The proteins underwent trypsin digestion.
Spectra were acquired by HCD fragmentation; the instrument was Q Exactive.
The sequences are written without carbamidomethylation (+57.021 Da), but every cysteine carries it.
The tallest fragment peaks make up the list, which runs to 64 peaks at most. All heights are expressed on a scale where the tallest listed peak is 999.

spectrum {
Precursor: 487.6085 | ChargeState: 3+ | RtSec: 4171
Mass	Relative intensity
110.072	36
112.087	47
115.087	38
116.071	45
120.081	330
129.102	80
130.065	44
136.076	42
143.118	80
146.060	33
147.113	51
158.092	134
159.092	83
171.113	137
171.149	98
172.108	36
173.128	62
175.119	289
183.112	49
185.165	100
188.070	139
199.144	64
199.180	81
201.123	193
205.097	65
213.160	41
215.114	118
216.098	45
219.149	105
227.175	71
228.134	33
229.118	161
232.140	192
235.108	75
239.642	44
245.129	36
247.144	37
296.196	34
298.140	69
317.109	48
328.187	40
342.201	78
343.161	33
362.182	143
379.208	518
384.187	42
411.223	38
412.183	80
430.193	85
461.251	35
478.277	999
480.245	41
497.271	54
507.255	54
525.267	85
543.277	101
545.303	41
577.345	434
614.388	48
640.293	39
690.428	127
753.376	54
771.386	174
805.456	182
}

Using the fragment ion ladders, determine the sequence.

The neutral mass of the precursor (m/z 487.6085, 3+) is 1459.804 Da.

y series, C-terminal residue first, counted from water plus a proton (19.018):
y1 175.119: +156.101 = R
y2 232.140: +57.021 = G
y3 379.208: +147.068 = F
y4 478.277: +99.069 = V
y5 577.345: +99.068 = V
y6 690.428: +113.083 = L/I
y7 805.456: +115.028 = D
From the last y ion to the whole peptide (MH+): 655.35 = an open gap

For the b series, read from the N-terminus and start from a proton (1.007):
b2 171.113: +170.106 = a gap that fits A + V, or G + L/I (order open)
b3 228.134: +57.021 = G
b4 343.161: +115.027 = a mass that would fit D
b5 430.193: +87.032 = S
b6 543.277: +113.084 = L/I
b8 771.386: +228.109 = a gap that fits D + L/I, or E + V, or M + P (order open)

Between the cleavages of b 543.277 and y 805.456, by the precursor mass: 113.09 = L/I

Together the steps give <gap 170.106>G<gap 115.027>SLLDLVVFGR, with each open stretch written as its mass. L = Leu or Ile.

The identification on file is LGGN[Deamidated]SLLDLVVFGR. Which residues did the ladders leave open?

- LG: calculated 170.106, observed 170.106
- N[Deamidated]: calculated 115.027, observed 115.027
The peptide's calculated mass is 1459.803 Da.

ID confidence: fairly confident
Annotated peaks:
112.087: imm(R-17)
120.081: imm(F)
143.118: a_2
158.092: y_1-17
171.113: b_2
171.149: internal VV-28
173.128: internal SL-28
175.119: y_1
183.112: internal SL-18
185.165: internal LV-28
199.144: internal VV
199.180: internal LL-28
201.123: internal SL
205.097: internal FG
213.160: internal LV
215.114: y_2-17
219.149: internal VF-28
227.175: internal LL
228.134: b_3
229.118: internal LD
232.140: y_2
239.642: y_4^2
247.144: internal VF
317.109: internal GGN[Deamidated]S
328.187: internal DLV
342.201: internal LLD
343.161: b_4
362.182: y_3-17
379.208: y_3
412.183: b_5-18
430.193: b_5
461.251: y_4-17
478.277: y_4
525.267: b_6-18
543.277: b_6
577.345: y_5
690.428: y_6
753.376: b_8-18
771.386: b_8
805.456: y_7